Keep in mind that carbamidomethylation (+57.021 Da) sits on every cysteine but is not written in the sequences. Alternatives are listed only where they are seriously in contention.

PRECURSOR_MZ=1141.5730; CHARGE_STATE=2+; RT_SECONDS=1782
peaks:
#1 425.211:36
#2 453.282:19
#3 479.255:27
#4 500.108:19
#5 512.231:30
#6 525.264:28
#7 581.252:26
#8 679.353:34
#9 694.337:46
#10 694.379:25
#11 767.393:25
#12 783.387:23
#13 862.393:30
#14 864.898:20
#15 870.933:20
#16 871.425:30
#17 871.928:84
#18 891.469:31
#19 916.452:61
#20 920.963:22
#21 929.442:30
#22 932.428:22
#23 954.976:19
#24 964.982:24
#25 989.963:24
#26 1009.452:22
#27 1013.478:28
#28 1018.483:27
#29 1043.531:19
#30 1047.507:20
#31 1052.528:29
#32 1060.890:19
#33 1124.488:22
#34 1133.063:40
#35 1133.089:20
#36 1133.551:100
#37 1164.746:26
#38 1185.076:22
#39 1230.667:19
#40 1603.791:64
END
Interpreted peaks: {"1603.791": "y13", "870.933": "y14++ +H", "679.353": "b7", "929.442": "b9 +SY", "954.976": "y16-H2O++", "1047.507": "y18-NH3++", "425.211": "b5-H2O", "525.264": "b6-NH3", "1133.063": "prec-NH3++"}
Candidate sequences:
* GNLASVHSYSFNYQIQNLAR - 60%

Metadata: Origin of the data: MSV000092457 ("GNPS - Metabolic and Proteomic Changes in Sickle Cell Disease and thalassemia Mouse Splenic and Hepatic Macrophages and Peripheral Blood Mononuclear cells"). Species sampled: Mus musculus. Recorded for this sample: material: spleen macrophages; health: beta-thalassemia; genotype: Hbbth3/+ (heterozygous beta1/beta2 globin deletion). The protease used was trypsin. Which instrument? timsTOF Pro 2.